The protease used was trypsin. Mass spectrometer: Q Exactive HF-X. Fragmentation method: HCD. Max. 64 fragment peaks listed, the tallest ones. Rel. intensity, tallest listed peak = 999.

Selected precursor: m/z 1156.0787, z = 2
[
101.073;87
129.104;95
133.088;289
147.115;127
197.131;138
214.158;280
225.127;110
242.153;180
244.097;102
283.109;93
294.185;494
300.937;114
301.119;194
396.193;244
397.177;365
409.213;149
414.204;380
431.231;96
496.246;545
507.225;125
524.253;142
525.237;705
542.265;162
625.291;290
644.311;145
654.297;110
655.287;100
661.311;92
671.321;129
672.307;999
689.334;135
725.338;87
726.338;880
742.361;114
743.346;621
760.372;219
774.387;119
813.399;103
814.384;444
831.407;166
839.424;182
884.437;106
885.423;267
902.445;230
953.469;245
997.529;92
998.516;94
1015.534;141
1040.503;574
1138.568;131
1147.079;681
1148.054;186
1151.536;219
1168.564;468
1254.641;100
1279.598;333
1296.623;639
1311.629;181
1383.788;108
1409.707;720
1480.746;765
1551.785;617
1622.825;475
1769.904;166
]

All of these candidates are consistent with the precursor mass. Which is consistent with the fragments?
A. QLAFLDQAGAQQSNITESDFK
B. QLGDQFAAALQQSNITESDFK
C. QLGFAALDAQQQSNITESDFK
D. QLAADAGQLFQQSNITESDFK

It's B: QLGDQFAAALQQSNITESDFK.

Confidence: 0.99
Annotated peaks:
| m/z | ion |
|---|---|
| 147.115 | y1 |
| 294.185 | y2 |
| 409.213 | y3 |
| 496.246 | y4 |
| 625.291 | y5 |
| 726.338 | y6 |
| 839.424 | y7 |
| 953.469 | y8 |
| 1040.503 | y9 |
| 1168.564 | y10 |
| 1296.623 | y11 |
| 1409.707 | y12 |
| 1480.746 | y13 |
| 1551.785 | y14 |
| 1622.825 | y15 |
| 1769.904 | y16 |
| 242.153 | b2 |
| 414.204 | b4 |
| 542.265 | b5 |
| 689.334 | b6 |
| 760.372 | b7 |
| 831.407 | b8 |
| 902.445 | b9 |
| 1015.534 | b10 |
| 129.104 | y1-H2O |
| 1151.536 | y10-NH3 |
| 1279.598 | y11-NH3 |
| 225.127 | b2-NH3 |
| 396.193 | b4-H2O |
| 397.177 | b4-NH3 |
| 524.253 | b5-H2O |
| 525.237 | b5-NH3 |
| 671.321 | b6-H2O |
| 672.307 | b6-NH3 |
| 742.361 | b7-H2O |
| 743.346 | b7-NH3 |
| 813.399 | b8-H2O |
| 814.384 | b8-NH3 |
| 884.437 | b9-H2O |
| 885.423 | b9-NH3 |
| 997.529 | b10-H2O |
| 998.516 | b10-NH3 |
| 101.073 | a1 |
| 214.158 | a2 |
| 1147.079 | parent-H2O 2+ |
| 244.097 | internal DQ |
| 301.119 | internal GDQ |